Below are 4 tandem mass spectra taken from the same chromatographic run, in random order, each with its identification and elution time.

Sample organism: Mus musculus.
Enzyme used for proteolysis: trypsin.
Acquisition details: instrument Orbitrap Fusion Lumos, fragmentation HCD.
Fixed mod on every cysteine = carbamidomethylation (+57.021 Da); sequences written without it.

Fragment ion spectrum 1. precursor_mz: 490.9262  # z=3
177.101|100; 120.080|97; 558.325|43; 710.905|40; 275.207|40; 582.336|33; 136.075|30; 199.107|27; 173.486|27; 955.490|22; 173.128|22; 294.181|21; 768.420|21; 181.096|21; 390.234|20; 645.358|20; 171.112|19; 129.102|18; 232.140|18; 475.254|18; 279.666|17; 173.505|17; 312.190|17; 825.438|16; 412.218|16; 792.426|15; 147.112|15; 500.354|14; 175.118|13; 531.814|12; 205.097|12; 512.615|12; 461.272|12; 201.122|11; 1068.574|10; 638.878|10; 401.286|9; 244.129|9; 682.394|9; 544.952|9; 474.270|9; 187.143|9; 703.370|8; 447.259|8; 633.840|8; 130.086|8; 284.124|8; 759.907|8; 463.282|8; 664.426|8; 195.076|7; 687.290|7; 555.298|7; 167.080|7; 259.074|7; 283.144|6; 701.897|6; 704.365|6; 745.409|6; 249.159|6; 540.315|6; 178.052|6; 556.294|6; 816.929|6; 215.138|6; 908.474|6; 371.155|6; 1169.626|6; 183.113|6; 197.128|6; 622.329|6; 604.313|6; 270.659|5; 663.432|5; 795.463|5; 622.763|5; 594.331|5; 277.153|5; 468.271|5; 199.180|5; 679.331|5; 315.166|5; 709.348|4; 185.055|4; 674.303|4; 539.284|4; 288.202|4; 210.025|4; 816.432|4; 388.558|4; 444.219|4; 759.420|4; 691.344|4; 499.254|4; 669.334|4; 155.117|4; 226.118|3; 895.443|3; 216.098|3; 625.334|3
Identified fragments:
147.112 → y1
275.207 → y2
390.234 → y3
461.272 → y4
558.325 → y5
279.666 → y5^2
645.358 → y6
792.426 → y7
955.490 → y8
1068.574 → y9
1169.626 → y10
633.840 → y11^2
205.097 → b2
129.102 → y1-H2O
130.086 → y1-NH3
625.334 → y11-NH3^2
895.443 → b8-H2O
177.101 → a2
284.124 → int(PAN[+0.9840])
294.181 → int(PTI-H2O)
312.190 → int(PTI)
315.166 → int(AN[+0.9840]K)
371.155 → int(SPAN[+0.9840])
412.218 → int(PAN[+0.9840]K)
475.254 → int(PTIY)
120.080 → F immonium
136.075 → Y immonium
Ranked matches:
1) GFPTIYFSPAN[+0.9840]KK, 99%
RT (min): 113.9

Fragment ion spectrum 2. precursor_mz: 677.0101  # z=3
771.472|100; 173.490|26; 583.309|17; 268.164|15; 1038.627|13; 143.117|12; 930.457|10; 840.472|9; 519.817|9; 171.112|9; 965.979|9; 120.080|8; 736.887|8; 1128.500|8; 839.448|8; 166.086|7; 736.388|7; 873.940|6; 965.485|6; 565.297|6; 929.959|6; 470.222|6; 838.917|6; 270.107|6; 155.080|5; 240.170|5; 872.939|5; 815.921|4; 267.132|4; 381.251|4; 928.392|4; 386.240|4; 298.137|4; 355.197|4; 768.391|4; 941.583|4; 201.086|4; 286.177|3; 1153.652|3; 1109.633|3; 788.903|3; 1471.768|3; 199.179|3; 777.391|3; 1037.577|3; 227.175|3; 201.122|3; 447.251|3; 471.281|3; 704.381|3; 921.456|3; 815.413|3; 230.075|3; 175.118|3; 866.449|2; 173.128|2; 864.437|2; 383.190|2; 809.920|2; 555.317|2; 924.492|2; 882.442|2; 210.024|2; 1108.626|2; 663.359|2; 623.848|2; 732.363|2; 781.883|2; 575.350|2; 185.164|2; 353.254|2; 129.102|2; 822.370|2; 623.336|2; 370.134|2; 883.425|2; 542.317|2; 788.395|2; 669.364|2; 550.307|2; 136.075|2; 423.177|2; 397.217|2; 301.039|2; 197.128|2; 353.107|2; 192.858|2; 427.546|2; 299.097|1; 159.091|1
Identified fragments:
166.086 → y1
267.132 → y2
768.391 → y7
924.492 → y8
1037.577 → y9
1108.626 → y10
623.336 → y11^2
1471.768 → y13
736.388 → y13^2
815.413 → y15^2
872.939 → y16^2
929.959 → y17^2
965.485 → y18^2
171.112 → b2
781.883 → b15^2
864.437 → y16-NH3^2
921.456 → y17-NH3^2
143.117 → a2
120.080 → F immonium
736.887 → y13^2 isotope
815.921 → y15^2 isotope
930.457 → y17^2 isotope
965.979 → y18^2 isotope
Ranked matches:
1) VANDSAPEHALRPGFLSTF, 99%
RT (min): 126.3

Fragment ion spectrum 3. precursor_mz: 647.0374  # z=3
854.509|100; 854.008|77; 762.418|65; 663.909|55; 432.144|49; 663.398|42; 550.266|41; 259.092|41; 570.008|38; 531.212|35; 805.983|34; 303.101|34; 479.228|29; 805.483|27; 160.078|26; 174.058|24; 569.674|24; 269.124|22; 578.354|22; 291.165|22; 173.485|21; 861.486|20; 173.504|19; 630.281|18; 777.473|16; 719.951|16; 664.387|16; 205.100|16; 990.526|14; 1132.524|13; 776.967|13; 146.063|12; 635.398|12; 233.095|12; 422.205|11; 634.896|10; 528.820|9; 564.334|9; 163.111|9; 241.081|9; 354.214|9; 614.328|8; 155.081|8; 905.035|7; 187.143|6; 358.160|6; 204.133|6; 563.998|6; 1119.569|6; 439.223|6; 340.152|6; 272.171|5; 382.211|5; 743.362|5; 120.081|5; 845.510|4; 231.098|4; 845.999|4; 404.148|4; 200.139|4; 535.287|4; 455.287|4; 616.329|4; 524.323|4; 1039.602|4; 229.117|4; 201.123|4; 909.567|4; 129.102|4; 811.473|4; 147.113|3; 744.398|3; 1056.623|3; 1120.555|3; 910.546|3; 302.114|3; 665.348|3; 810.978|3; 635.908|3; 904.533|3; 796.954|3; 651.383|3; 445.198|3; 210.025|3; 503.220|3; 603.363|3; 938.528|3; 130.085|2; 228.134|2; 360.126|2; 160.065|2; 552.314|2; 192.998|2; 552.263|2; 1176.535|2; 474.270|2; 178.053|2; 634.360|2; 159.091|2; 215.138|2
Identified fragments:
272.171 → y2
909.567 → y8
455.287 → y8^2
1056.623 → y9
528.820 → y9^2
578.354 → y10^2
634.896 → y11^2
663.398 → y12^2
719.951 → y13^2
776.967 → y14^2
805.483 → y15^2
854.008 → y16^2
569.674 → y16^3
904.533 → y17^2
233.095 → b2
524.323 → y4-NH3
1039.602 → y9-NH3
796.954 → y15-NH3^2
845.510 → y16-NH3^2
205.100 → a2
269.124 → int(PGN)
382.211 → int(PGNL)
552.314 → int(PGNLGI)
120.081 → F immonium
570.008 → y16^3 isotope
635.398 → y11^2 isotope
777.473 → y14^2 isotope
805.983 → y15^2 isotope
854.509 → y16^2 isotope
Ranked matches:
1) MTPGNLGIVFGPTLLRPR, 99%
RT (min): 156.7

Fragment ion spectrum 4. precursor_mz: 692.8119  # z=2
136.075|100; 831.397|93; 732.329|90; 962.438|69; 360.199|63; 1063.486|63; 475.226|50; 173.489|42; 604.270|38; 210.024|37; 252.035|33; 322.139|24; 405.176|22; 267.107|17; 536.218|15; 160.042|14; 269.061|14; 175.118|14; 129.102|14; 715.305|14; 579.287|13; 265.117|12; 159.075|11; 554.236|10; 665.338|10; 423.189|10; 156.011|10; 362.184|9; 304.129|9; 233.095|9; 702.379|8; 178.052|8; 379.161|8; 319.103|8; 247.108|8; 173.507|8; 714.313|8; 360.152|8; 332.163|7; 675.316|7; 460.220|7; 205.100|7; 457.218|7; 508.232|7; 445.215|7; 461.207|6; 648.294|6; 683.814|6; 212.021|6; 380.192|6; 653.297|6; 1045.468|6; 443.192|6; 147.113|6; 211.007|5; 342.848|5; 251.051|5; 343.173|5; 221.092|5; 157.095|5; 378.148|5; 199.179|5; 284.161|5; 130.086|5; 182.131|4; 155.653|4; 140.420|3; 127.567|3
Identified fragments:
175.118 → y1
360.199 → y3
475.226 → y4
604.270 → y5
732.329 → y6
831.397 → y7
962.438 → y8
1063.486 → y9
159.075 → b2
322.139 → b3
423.189 → b4
554.236 → b5
653.297 → b6
343.173 → y3-NH3
457.218 → y4-H2O
714.313 → y6-H2O
715.305 → y6-NH3
1045.468 → y9-H2O
304.129 → b3-H2O
405.176 → b4-H2O
536.218 → b5-H2O
683.814 → parent-H2O^2
205.100 → int(TM-CO)
221.092 → int(GY)
233.095 → int(TM)
247.108 → int(YT-H2O)
265.117 → int(YT)
332.163 → int(TMV)
460.220 → int(TMVQ)
136.075 → Y immonium
Ranked matches:
1) TGYTMVQEN[+0.9840]GQR, 99%
RT (min): 47.5